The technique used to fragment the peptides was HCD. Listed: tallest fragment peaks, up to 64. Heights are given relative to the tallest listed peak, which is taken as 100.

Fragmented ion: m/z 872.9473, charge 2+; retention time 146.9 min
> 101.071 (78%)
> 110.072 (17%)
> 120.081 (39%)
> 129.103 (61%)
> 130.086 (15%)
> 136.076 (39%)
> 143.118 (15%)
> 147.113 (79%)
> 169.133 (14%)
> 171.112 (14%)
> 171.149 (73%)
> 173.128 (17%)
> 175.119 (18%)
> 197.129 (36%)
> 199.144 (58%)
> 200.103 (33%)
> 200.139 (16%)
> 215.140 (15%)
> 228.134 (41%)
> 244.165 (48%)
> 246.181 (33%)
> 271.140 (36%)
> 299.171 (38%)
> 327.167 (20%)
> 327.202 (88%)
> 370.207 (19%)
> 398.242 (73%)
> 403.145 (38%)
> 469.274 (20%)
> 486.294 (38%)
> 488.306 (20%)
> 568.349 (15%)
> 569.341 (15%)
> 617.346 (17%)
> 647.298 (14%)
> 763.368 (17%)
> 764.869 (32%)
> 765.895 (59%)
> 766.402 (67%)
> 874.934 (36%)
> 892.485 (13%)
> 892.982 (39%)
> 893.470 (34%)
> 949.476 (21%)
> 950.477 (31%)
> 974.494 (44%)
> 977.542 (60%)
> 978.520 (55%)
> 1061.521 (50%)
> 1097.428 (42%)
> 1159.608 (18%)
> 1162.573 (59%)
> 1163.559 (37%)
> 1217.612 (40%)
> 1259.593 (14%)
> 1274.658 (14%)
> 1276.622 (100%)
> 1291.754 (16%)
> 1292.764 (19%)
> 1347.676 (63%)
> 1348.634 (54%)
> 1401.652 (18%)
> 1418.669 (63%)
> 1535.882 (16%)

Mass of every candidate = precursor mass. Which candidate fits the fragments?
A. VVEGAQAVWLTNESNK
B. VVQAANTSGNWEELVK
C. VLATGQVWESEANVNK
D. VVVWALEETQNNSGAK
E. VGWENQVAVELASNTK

B (VVQAANTSGNWEELVK). Counting the matched b and y ions gives 2 for A, 14 for B, 1 for C, 2 for D and 1 for E.

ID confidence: confident
Fragment ions: 1276.622 [y11] | 327.202 [b3] | 147.113 [y1] | 101.071 [imm. Q] | 171.149 [a2] | 398.242 [b4] | 1347.676 [y12] | 1418.669 [y13] | 129.103 [y1-H2O] | 1162.573 [y10] | 199.144 [b2] | 1061.521 [y9] | 974.494 [y8] | 299.171 [internal VQA] | 271.140 [internal QAA] | 246.181 [y2] | 764.869 [y14-H2O^2+] | 488.306 [y4] | 469.274 [b5] | 370.207 [internal VQAA] | 1401.652 [y13-NH3] | 617.346 [y5] | 130.086 [y1-NH3] | 1259.593 [y11-NH3]